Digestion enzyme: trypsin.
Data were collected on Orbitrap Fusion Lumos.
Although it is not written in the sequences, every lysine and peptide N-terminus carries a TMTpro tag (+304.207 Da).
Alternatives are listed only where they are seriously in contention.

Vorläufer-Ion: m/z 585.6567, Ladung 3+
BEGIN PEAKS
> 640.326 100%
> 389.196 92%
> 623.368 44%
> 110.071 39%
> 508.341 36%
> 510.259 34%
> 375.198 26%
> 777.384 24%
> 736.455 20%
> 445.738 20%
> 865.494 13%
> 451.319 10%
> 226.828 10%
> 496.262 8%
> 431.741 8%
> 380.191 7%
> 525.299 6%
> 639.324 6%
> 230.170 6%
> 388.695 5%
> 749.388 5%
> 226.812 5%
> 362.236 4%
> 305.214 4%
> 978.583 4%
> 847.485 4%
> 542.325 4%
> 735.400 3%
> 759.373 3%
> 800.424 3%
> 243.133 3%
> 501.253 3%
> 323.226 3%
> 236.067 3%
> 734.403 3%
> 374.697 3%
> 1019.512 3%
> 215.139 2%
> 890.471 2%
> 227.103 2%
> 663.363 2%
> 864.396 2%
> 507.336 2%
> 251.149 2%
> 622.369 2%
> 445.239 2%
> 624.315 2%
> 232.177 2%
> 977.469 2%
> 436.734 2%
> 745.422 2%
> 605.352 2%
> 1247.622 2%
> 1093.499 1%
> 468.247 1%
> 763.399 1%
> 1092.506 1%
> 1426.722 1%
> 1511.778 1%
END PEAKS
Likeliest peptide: GYDHLELN[+0.9840]GK 99%
Modifications: deamidation on N8 | Formula: C66[13C]14H125N15[15N]4O24 | Calculated mass: 1753.9496 Da | Matched intensity: 80% | Bond coverage: 9 of 9 | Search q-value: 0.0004
Annotated peaks: imm. H at 110.071; int(LE-CO) at 215.139; int(LE) at 243.133; int(HL) at 251.149; intact tag at 305.214; b1 at 362.236; b4-H2O²⁺ at 380.191; b4²⁺ at 389.196; b5-H2O²⁺ at 436.734; b5²⁺ at 445.738; y1 at 451.319; b6-H2O²⁺ at 501.253; y2 at 508.341; b6²⁺ at 510.259; b2 at 525.299; y3 at 623.368; b8²⁺ at 624.315; b3 at 640.326; y4 at 736.455; a4 at 749.388; b4-H2O at 759.373; b4 at 777.384; y5-H2O at 847.485; y5 at 865.494; b5 at 890.471; y6 at 978.583; b6 at 1019.512; b8 at 1247.622